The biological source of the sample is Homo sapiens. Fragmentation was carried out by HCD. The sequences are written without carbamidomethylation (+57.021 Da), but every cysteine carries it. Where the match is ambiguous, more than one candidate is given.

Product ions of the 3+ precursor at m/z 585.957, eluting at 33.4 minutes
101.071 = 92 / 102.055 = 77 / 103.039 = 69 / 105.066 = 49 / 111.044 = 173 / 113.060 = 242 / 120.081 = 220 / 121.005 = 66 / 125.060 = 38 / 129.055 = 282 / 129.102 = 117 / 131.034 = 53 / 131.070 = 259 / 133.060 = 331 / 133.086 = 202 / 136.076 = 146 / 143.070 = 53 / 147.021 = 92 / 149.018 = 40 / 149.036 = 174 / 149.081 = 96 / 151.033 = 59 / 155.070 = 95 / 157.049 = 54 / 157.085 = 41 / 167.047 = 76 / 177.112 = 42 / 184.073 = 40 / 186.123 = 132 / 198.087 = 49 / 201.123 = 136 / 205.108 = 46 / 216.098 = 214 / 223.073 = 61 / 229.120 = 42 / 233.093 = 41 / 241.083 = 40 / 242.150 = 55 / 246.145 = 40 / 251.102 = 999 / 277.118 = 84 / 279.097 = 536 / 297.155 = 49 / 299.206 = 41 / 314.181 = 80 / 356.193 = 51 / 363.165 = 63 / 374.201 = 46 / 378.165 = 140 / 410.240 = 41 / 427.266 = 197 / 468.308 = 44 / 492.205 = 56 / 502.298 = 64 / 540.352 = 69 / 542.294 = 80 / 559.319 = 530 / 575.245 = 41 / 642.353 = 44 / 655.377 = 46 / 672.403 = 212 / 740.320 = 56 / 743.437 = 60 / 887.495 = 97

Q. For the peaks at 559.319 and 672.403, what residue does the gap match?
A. Observed difference: 113.084. Matching residue: leucine or isoleucine (L/I). Residue mass: 113.084.

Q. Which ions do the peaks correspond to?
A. [(101.071, "imm Q"), (102.055, "imm E"), (120.081, "imm F"), (133.060, "y(1)+"), (136.076, "imm Y"), (186.123, "internal-GK"), (198.087, "internal-SQ-H2O"), (216.098, "internal-SQ"), (229.120, "y(2)-NH3+"), (242.150, "internal-QL"), (246.145, "y(2)+"), (251.102, "a(2)+"), (277.118, "internal-FE"), (279.097, "b(2)+"), (299.206, "internal-LGK"), (314.181, "internal-GKQ"), (356.193, "y(3)-H2O+"), (363.165, "internal-SQF"), (374.201, "y(3)+"), (378.165, "b(3)+"), (427.266, "internal-LGKQ"), (492.205, "internal-SQFE"), (502.298, "y(4)+"), (542.294, "y(5)-NH3+"), (559.319, "y(5)+"), (575.245, "b(5)-H2O+"), (655.377, "y(6)-NH3+"), (672.403, "y(6)+"), (740.320, "b(6)+"), (743.437, "y(7)+"), (887.495, "y(9)+")]

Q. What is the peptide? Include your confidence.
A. {"DYVSQFEGSALGKQLN": 0.99}

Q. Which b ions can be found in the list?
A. b2, b3 and b6.

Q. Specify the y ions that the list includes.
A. y1, y2, y3, y4, y5, y6, y7 and y9.

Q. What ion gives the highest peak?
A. m/z 251.102 = a(2)+; the first 2 residues (DY), charge 1+, minus CO.